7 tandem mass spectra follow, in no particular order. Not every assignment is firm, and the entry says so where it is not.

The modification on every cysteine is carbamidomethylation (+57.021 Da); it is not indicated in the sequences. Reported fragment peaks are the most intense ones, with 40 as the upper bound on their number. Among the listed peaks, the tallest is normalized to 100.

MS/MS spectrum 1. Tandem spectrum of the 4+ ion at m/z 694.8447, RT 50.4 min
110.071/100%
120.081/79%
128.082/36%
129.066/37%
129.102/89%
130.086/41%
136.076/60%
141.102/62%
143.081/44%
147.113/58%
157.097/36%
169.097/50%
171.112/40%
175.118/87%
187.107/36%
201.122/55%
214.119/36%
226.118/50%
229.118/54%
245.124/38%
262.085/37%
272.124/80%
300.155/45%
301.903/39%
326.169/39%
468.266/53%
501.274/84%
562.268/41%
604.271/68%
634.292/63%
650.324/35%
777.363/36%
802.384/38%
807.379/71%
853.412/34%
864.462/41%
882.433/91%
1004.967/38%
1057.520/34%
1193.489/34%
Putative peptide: unassigned

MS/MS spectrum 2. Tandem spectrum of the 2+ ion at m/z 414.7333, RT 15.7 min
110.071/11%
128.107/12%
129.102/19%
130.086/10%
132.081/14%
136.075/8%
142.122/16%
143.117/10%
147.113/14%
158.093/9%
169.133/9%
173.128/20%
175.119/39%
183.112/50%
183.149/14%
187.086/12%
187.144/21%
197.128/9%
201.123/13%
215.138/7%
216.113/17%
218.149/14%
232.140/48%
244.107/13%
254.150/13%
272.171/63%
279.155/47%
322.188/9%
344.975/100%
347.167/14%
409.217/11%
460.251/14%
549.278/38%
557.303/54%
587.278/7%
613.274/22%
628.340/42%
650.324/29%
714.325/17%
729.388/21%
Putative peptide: VTAPIDGR [99%]
Modified residues: none | Precursor error: +2.3 ppm | Bond coverage: 7 of 7 | Order not fixed by the main ion series: none
Marked peaks: 175.119 [y1+ +R]; 232.140 [y2+ +G]; 347.167 [y3+ +D]; 460.251 [y4+ +I]; 557.303 [y5+ +P]; 279.155 [y5++]; 628.340 [y6+ +A]; 729.388 [y7+ +T]; 201.123 [b2+ +VT]; 158.093 [y1-NH3+]; 183.112 [b2-H2O+]; 254.150 [b3-H2O+]; 173.128 [a2+]

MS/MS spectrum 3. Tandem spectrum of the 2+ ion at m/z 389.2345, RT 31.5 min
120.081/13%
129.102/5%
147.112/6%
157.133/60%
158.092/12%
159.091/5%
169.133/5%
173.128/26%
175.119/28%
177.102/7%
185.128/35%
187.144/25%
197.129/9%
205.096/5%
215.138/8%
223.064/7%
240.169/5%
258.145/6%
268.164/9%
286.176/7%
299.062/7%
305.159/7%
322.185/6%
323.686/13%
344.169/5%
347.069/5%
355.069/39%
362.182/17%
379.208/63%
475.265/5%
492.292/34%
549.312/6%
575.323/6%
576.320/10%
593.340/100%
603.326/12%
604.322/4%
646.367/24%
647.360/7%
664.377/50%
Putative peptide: LATLGFR [95%]
Modified residues: none | Precursor error: -0.0 ppm | Bond coverage: 6 of 6 | Order not fixed by the main ion series: none
Marked peaks: 175.119 [y1+ +R]; 322.185 [y2+ +F]; 379.208 [y3+ +G]; 492.292 [y4+ +L]; 593.340 [y5+ +T]; 664.377 [y6+ +A]; 185.128 [b2+ +LA]; 286.176 [b3+ +T]; 158.092 [y1-NH3+]; 305.159 [y2-NH3+]; 362.182 [y3-NH3+]; 475.265 [y4-NH3+]; 646.367 [y6-H2O+]; 323.686 [y6-H2O++]; 268.164 [b3-H2O+]; 157.133 [a2+]; 177.102 [int(GF-CO)]; 187.144 [int(TL-CO)]; 197.129 [int(TL-H2O)]; 205.096 [int(GF)]; 215.138 [int(TL)]; 120.081 [imm F]

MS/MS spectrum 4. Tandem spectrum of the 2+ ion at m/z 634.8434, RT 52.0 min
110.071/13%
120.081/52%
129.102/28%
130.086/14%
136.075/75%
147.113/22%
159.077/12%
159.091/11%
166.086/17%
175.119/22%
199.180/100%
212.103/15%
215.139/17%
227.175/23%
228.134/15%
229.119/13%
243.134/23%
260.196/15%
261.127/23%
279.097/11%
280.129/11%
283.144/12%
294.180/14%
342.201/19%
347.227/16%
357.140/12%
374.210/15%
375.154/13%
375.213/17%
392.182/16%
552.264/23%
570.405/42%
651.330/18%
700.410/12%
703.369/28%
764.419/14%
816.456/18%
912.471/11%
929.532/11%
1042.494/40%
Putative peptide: no confident match

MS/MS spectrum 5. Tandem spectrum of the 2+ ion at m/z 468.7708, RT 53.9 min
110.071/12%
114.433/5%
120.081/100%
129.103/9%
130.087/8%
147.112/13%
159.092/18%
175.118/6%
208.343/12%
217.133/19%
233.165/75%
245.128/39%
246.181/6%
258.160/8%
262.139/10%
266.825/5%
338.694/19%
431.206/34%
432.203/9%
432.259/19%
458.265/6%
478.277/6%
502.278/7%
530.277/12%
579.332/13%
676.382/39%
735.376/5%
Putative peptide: FIPFWVK [95%]
Modified residues: none | Precursor error: +0.1 ppm | Bond coverage: 5 of 6 | Order not fixed by the main ion series: F1-I2
Marked peaks: 147.112 [y1+ +K]; 246.181 [y2+ +V]; 432.259 [y3+ +W]; 579.332 [y4+ +F]; 676.382 [y5+ +P]; 338.694 [y5++]; 129.103 [y1-H2O+]; 130.087 [y1-NH3+]; 233.165 [a2+]; 217.133 [int(PF-CO)]; 245.128 [int(PF)]; 431.206 [int(PFW)]; 530.277 [int(PFWV)]; 120.081 [imm F]; 159.092 [imm W]

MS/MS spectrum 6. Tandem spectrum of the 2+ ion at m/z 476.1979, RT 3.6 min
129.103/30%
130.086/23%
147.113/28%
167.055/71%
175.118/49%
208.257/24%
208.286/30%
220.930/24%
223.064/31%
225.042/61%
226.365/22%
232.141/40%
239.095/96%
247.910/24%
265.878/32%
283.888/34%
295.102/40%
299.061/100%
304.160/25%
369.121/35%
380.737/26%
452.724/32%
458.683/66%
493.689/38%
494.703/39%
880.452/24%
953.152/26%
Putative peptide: no peptide assigned

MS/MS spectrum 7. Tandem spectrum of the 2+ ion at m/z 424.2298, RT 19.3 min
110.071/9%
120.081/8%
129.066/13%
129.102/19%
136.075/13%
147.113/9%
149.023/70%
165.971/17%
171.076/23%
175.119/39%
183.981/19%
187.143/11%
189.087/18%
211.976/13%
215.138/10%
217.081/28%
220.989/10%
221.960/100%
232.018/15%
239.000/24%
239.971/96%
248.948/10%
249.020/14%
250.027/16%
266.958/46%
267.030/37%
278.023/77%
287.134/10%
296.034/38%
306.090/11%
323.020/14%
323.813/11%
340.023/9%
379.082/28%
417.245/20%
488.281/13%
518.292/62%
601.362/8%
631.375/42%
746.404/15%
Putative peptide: TDITIER [45%] / TDITLER [45%]
I/L variants: identical fragment masses.
Marked peaks under the best match: 175.119 [y1+ +R]; 417.245 [y3+ +IE]; 518.292 [y4+ +T]; 631.375 [y5+ +I]; 746.404 [y6+ +D]; 217.081 [b2+ +TD]; 287.134 [y2-NH3+]; 189.087 [a2+]

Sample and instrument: Digestion: trypsin. The spectra come from Q Exactive, and fragmentation was by HCD.